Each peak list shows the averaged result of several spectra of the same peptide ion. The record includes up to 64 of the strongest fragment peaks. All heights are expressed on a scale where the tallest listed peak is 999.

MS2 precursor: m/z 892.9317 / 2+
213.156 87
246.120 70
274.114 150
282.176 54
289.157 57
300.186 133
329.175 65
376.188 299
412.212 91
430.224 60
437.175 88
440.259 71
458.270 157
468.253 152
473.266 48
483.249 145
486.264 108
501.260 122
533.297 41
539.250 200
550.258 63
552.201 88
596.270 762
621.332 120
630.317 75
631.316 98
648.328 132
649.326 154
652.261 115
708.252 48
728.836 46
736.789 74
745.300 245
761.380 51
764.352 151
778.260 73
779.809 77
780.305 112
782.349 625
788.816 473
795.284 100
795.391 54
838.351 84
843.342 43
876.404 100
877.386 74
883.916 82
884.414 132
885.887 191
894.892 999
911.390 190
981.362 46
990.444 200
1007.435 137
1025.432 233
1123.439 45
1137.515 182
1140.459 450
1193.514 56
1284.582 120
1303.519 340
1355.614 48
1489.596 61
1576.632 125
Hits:
1. SGLATAFFNDNNSSLAR [0.99]
Mods: none | Formula: C76H117N23O27 | Theoretical neutral mass: 1783.8489 Da | Matched intensity: 21% | Residues the ladder does not order: S1-L3, S13-R17
Annotated peaks: 533.297 = y5, 761.380 = y7, 876.404 = y8, 990.444 = y9, 1137.515 = y10, 1284.582 = y11, 1355.614 = y12, 728.836 = y13^2+, 764.352 = y14^2+, 329.175 = b4, 430.224 = b5, 501.260 = b6, 648.328 = b7, 795.391 = b8, 412.212 = b5-18, 483.249 = b6-18, 630.317 = b7-18, 1007.435 = b10-17, 473.266 = a6, 883.916 = parent-18^2+, 884.414 = parent-17^2+

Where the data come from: Taxon: Zea mays. Fragmentation was done with CID.